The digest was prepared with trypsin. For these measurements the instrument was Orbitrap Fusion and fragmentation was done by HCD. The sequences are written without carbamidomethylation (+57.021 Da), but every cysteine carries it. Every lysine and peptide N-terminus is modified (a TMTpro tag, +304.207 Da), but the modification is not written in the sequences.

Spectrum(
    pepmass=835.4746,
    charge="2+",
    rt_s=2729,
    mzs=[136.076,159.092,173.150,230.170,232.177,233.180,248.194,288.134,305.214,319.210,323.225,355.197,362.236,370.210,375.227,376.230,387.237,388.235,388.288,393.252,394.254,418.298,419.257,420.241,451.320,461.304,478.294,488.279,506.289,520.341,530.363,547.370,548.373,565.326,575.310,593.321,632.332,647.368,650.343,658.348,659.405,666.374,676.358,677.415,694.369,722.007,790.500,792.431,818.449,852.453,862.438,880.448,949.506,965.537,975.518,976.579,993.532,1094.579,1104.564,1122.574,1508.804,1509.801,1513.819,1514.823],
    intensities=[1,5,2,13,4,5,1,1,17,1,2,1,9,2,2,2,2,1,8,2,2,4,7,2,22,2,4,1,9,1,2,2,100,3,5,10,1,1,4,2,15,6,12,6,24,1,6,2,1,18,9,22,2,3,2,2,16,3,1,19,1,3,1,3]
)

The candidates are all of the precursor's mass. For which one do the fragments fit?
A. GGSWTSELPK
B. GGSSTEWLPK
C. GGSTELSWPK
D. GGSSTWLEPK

Answer D: GGSSTWLEPK. b and y ions matched in the spectrum: 8 for A, 9 for B, 6 for C and 13 for D.

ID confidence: 99%
Fragment ions: 159.09 immonium W, 288.13 int. TW, 305.21 intact tag, 362.24 b1, 419.26 b2, 451.32 y1, 478.29 a3, 488.28 b3-H2O, 506.29 b3, 530.36 y2-H2O, 548.37 y2, 565.33 a4, 575.31 b4-H2O, 593.32 b4, 659.41 y3-H2O, 666.37 a5, 676.36 b5-H2O, 677.42 y3, 694.37 b5, 790.50 y4, 852.45 a6, 862.44 b6-H2O, 880.45 b6, 965.54 a7, 975.52 b7-H2O, 976.58 y5, 993.53 b7, 1094.58 a8, 1104.56 b8-H2O, 1122.57 b8